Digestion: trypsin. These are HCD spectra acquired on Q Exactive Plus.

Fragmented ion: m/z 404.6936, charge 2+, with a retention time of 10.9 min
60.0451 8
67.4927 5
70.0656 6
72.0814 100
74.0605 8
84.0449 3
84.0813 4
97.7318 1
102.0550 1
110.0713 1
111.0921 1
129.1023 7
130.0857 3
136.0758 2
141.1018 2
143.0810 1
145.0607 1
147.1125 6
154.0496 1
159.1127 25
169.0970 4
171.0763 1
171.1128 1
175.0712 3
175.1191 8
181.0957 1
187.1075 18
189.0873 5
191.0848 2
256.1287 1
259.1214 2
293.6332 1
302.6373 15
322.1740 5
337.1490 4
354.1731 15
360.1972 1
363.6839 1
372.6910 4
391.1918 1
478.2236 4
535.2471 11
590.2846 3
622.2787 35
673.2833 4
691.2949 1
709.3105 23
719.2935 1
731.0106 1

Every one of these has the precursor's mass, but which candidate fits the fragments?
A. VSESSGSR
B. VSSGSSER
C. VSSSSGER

B

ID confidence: 99%
Fragment assignments: y1 175.1191, y3 391.1918, y4 478.2236, y5 535.2471, y6 622.2787, y7 709.3105, b2 187.1075, y5-H2O++ 259.1214, y6-H2O++ 302.6373, y7-H2O 691.2949, b2-H2O 169.0970, b3-H2O 256.1287, a2 159.1127, internal-SG 145.0607, internal-SS 175.0712, imm(S) 60.0451, imm(V) 72.0814, imm(E-H2O) 84.0449, imm(E) 102.0550